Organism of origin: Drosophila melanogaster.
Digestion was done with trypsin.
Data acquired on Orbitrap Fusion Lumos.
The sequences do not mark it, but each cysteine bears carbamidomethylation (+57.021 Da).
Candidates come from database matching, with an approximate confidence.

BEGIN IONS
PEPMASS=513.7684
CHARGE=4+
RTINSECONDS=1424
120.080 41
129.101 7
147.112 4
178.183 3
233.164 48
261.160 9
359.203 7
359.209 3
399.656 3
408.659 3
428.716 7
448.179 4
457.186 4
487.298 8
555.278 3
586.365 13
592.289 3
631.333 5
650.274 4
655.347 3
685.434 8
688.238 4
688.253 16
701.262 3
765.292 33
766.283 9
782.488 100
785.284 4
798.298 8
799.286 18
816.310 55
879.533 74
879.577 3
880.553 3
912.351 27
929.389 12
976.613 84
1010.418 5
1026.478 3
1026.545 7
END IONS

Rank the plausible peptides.
FLQGERDDDPPPVVKPSR
Certainty: confident

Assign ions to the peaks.
y3 at 359.203 | y4 at 487.298 | y5 at 586.365 | y6 at 685.434 | y7 at 782.488 | y8 at 879.533 | y15 3+ at 555.278 | b2 at 261.160 | a2 at 233.164 | F immonium at 120.080

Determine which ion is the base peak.
The identity of the m/z 782.488 peak is y7: the last 7 residues (PVVKPSR), charge 1+.

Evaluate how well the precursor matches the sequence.
Computed m/z 513.7682, giving +0.4 ppm error.